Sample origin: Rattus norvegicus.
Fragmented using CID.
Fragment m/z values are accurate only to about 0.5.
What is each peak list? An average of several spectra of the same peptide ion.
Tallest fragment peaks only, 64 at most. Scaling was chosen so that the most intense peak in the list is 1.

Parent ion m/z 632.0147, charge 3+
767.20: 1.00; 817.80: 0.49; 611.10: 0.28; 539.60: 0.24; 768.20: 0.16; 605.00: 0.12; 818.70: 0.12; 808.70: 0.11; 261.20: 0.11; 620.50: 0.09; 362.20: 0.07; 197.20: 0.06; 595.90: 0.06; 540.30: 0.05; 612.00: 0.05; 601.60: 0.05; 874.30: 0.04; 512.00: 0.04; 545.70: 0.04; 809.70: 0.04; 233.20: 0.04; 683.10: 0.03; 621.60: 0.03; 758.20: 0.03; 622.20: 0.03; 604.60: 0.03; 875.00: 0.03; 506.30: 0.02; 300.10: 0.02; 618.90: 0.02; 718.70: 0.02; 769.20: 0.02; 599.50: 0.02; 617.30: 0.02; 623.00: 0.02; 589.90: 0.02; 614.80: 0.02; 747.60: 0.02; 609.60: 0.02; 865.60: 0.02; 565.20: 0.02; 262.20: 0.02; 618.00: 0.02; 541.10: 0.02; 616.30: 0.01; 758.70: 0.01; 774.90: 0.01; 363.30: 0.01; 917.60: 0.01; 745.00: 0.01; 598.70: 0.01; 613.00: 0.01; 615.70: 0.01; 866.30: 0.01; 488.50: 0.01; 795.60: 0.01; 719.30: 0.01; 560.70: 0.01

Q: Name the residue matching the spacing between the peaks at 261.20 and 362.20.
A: Delta = 101.00; match: threonine (T) (residue mass 101.05).

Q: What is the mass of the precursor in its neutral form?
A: Take the m/z, subtract 1.00728, multiply what remains by 3, and you get 1893.022 Da.

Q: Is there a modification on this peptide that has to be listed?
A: Yes, it bears oxidation on M1.

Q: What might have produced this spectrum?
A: M[+15.9949]LTPAFHYGILKPYVK 99%

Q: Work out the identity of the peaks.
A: 233.20 (a2), 261.20 (b2), 362.20 (b3), 363.30 (b3 isotope), 506.30 (y4), 683.10 (y11++), 718.70 (y12++), 767.20 (y13++), 808.70 (y14-H2O++), 817.80 (y14++)

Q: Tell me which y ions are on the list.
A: y4, y11, y12, y13 and y14.

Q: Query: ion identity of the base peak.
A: You are looking at y13++ at m/z 767.20, which corresponds to the last 13 residues (PAFHYGILKPYVK), charge 2+.